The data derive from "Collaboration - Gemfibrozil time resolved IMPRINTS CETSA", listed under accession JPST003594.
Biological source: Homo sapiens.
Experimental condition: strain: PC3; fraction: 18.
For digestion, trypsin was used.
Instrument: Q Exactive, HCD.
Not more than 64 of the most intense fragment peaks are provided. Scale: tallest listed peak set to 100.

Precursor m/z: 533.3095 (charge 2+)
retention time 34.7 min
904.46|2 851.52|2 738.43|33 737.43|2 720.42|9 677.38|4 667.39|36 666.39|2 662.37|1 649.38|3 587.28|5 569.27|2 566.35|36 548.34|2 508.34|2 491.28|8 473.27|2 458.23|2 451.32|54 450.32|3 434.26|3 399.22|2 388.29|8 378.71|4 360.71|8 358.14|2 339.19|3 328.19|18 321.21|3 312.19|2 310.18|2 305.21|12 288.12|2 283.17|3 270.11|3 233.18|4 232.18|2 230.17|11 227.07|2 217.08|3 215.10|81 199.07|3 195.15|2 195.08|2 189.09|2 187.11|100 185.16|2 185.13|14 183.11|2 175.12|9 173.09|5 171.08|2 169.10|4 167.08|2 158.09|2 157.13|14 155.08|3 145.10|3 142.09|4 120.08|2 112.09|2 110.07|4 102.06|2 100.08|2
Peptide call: DVIATDK(+304.21), high
Calculated mass: 1064.6038 Da | Intensity explained: 78% | Bonds covered: 5 of 6 | Protein's organism: Homo sapiens | Measured neutral mass: 1064.604 Da | Order not shown by the fragments: D1-V2
Fragment annotation:
904.46|2[unassigned] 851.52|2[y5] 738.43|33[y4] 737.43|2[unassigned] 720.42|9[y4-H2O] 677.38|4[unassigned] 667.39|36[y3] 666.39|2[unassigned] 662.37|1[unassigned] 649.38|3[y3-H2O] 587.28|5[unassigned] 569.27|2[unassigned] 566.35|36[y2] 548.34|2[y2-H2O] 508.34|2[unassigned] 491.28|8[unassigned] 473.27|2[unassigned] 458.23|2[unassigned] 451.32|54[y1] 450.32|3[unassigned] 434.26|3[unassigned] 399.22|2[b4] 388.29|8[unassigned] 378.71|4[unassigned] 360.71|8[y4-H2O++] 358.14|2[unassigned] 339.19|3[unassigned] 328.19|18[b3] 321.21|3[unassigned] 312.19|2[unassigned] 310.18|2[b3-H2O] 305.21|12[tag ion] 288.12|2[internal-ATD] 283.17|3[unassigned] 270.11|3[internal-ATD-H2O] 233.18|4[unassigned] 232.18|2[unassigned] 230.17|11[unassigned] 227.07|2[unassigned] 217.08|3[internal-TD] 215.10|81[b2] 199.07|3[internal-TD-H2O] 195.15|2[unassigned] 195.08|2[unassigned] 189.09|2[internal-TD-CO] 187.11|100[a2] 185.16|2[unassigned] 185.13|14[internal-IA] 183.11|2[unassigned] 175.12|9[unassigned] 173.09|5[internal-AT] 171.08|2[unassigned] 169.10|4[unassigned] 167.08|2[unassigned] 158.09|2[unassigned] 157.13|14[internal-IA-CO] 155.08|3[internal-AT-H2O] 145.10|3[internal-AT-CO] 142.09|4[unassigned] 120.08|2[unassigned] 112.09|2[unassigned] 110.07|4[unassigned] 102.06|2[unassigned] 100.08|2[unassigned]